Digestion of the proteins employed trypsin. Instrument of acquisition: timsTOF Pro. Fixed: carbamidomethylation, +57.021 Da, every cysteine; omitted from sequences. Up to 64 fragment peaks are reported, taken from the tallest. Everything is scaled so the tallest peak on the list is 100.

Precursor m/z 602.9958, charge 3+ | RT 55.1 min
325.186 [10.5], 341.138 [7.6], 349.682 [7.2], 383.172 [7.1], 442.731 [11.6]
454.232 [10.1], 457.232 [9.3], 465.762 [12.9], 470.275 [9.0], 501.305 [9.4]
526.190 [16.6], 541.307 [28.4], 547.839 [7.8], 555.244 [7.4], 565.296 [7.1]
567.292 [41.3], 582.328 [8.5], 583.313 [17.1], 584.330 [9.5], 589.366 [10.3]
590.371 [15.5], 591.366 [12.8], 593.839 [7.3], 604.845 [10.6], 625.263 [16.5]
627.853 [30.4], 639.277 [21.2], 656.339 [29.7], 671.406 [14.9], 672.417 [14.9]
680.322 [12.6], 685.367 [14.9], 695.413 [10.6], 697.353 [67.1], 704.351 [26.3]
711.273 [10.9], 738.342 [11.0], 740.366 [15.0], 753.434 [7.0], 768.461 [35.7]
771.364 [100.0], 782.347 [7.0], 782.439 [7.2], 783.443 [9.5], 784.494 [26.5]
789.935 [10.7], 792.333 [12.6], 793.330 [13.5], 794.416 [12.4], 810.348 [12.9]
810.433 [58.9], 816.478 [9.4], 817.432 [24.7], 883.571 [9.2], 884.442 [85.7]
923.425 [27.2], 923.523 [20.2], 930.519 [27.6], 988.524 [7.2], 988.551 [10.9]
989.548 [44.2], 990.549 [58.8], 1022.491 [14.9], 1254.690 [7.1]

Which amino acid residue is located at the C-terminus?
Lysine (K).

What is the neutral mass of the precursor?
1805.966 Da, calculated as (m/z − 1.00728) × 3.

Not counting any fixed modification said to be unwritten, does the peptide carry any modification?
No modification to report.

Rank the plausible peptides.
DLKPENLLLDDASHVK (confidence 99%)

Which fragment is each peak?
| m/z | ion |
|---|---|
| 442.731 | y8^2+ |
| 454.232 | internal PENL |
| 457.232 | internal LLDD |
| 470.275 | y4 |
| 541.307 | y5 |
| 565.296 | b5-H2O |
| 583.313 | b5 |
| 656.339 | y6 |
| 680.322 | b6-NH3 |
| 697.353 | b6 |
| 704.351 | b13-NH3^2+ |
| 771.364 | y7 |
| 782.439 | a7 |
| 789.935 | y14^2+ |
| 810.433 | b7 |
| 884.442 | y8 |
| 923.523 | b8 |

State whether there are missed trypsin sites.
The peptide contains none.

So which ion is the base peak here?
Ion: y7. m/z: 771.364. Corresponds to the last 7 residues (DDASHVK), charge 1+.

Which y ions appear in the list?
y4, y5, y6, y7, y8 and y14.